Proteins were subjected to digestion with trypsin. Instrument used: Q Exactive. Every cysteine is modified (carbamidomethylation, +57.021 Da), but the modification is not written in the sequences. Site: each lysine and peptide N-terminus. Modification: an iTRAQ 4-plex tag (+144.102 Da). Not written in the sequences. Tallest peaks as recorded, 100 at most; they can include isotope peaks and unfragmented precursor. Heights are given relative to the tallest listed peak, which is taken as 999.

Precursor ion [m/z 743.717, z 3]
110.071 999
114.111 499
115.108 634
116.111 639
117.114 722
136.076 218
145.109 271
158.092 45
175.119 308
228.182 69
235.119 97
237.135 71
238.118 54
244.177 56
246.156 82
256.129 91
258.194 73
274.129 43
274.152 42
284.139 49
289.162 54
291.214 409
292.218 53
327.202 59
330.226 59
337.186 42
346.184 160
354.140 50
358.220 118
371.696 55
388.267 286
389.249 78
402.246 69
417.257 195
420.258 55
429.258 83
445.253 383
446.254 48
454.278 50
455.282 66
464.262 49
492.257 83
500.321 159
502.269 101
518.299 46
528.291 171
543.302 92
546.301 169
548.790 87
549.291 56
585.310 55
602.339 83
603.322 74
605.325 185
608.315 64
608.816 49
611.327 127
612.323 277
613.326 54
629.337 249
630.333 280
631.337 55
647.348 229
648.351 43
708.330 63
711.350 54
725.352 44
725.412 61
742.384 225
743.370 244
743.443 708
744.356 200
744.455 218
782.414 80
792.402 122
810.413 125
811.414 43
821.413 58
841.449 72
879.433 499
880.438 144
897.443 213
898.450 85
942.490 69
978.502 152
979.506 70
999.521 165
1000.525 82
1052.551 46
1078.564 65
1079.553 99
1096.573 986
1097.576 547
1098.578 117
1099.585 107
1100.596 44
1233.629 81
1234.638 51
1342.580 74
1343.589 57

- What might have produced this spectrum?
  GSGVTTYSVHPGTVHSELTR
Confidence in the match: secure, 99%

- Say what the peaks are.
  175.119 y(1), 389.249 y(3), 605.325 y(5), 371.696 y(6)++, 841.449 y(7), 999.521 y(9), 1096.573 y(10), 548.790 y(10)++, 1233.629 y(11), 289.162 b(2), 346.184 b(3), 445.253 b(4), 546.301 b(5), 647.348 b(6), 810.413 b(7), 897.443 b(8), 158.092 y(1)-NH3, 725.352 y(6)-NH3, 1078.564 y(10)-H2O, 1079.553 y(10)-NH3, 608.315 y(11)-H2O++, 528.291 b(5)-H2O, 629.337 b(6)-H2O, 792.402 b(7)-H2O, 879.433 b(8)-H2O, 978.502 b(9)-H2O, 417.257 a(4), 782.414 a(7), 235.119 int(HP), 237.135 int(VH), 238.118 int(PGT-H2O), 256.129 int(PGT), 354.140 int(HSE), 492.257 int(PGTVH), 110.071 H immonium, 136.076 Y immonium, 145.109 intact tag, 114.111 reporter, 115.108 reporter, 116.111 reporter, 117.114 reporter, 446.254 b(4) isotope, 549.291 y(10)++ isotope, 608.816 y(11)-H2O++ isotope, 648.351 b(6) isotope, 811.414 b(7) isotope, 880.438 b(8)-H2O isotope, 898.450 b(8) isotope, 979.506 b(9)-H2O isotope, 1000.525 y(9) isotope, 1097.576 y(10) isotope, 1098.578 y(10) 2nd isotope, 1099.585 y(10) 3rd isotope, 1234.638 y(11) isotope

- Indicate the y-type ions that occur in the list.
  y1, y3, y5, y6, y7, y9, y10 and y11.

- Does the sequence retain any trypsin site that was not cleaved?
  None.